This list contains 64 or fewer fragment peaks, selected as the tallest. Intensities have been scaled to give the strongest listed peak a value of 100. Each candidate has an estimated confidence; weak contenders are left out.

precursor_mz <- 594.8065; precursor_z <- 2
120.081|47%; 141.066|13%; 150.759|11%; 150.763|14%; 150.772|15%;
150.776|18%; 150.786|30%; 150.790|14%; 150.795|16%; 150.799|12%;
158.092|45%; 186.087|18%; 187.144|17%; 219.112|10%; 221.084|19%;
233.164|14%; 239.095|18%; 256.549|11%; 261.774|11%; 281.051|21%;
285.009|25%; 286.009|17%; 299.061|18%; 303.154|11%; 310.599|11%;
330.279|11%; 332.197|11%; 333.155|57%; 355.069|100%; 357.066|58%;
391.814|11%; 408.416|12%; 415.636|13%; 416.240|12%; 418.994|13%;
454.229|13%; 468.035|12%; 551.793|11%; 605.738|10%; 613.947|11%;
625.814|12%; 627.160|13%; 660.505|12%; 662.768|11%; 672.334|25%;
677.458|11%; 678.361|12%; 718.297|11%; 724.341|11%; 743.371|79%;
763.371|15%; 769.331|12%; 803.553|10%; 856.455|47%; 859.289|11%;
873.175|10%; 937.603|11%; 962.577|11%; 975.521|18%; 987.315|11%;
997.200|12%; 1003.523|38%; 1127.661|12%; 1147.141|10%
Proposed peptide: NAFIAFASYGK (prob. 99%)
Modifications: none; Calculated monoisotopic mass: 1187.5975 Da; Precursor error: +0.8 ppm; Bonds covered: 5 of 10; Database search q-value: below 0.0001; Neutral mass: 1187.598 Da; Residues the ladder does not order: N1-A2, F6-A7, S8-K11
Peaks accounted for: 454.23 = y4 | 672.33 = y6 | 743.37 = y7 | 856.46 = y8 | 1003.52 = y9 | 186.09 = b2 | 333.16 = b3 | 158.09 = a2 | 332.20 = internal AFI | 120.08 = imm. F

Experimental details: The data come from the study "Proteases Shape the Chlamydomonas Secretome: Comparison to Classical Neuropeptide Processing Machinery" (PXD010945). The sample was prepared from Chlamydomonas reinhardtii. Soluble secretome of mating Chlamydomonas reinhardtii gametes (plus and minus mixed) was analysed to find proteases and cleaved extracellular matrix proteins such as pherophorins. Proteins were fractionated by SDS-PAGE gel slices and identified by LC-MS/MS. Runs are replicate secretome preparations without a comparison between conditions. The sample was digested using trypsin. Mass spectrometer used: Orbitrap Fusion.